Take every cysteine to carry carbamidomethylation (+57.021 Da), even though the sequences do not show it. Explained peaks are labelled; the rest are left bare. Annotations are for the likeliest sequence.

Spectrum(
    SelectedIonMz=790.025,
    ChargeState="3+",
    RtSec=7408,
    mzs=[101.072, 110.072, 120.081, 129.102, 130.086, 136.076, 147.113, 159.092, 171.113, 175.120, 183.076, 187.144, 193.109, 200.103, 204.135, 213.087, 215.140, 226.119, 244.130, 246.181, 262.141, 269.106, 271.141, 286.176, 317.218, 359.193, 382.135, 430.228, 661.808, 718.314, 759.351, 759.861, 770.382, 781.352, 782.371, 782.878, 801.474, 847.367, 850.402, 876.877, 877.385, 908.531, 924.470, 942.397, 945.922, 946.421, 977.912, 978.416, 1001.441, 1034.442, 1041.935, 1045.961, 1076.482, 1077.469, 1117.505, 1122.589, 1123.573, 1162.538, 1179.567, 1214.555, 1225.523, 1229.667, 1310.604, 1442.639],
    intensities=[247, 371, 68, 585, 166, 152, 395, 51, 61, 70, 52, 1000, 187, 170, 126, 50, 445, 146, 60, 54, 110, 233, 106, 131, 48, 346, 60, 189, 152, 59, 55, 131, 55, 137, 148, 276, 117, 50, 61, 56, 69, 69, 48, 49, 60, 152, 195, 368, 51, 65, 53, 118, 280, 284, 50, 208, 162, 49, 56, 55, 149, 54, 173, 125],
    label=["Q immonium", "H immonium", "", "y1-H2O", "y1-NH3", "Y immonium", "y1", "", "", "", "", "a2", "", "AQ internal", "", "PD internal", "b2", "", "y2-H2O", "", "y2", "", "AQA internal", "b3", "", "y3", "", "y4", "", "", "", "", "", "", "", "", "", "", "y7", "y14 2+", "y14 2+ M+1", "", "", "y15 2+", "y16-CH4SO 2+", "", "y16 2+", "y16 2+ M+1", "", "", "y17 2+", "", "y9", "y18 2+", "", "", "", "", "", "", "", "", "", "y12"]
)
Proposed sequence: TLAQAMM[Oxidation]YTQHPEQYEAPDK, probability 0.90; TLAQAM[Oxidation]MYTQHPEQYEAPDK, probability 0.10
Molecular formula: C102H154N26O35S2
Theoretical neutral mass: 2367.0511 Da
Bond coverage: 12 of 19
From protein: Transportin-2 (TNPO2, O14787)
Species: Homo sapiens
Observed mass: 2367.053 Da
Stretches of unproven order: T1-L2, M7-Y8, T9-H11, P12-E13, Q14-E16

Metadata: Taxon: Homo sapiens. The sample: material: cell line; strain: OVISE. Proteins were proteolysed with trypsin. The peptide ions were fragmented by HCD.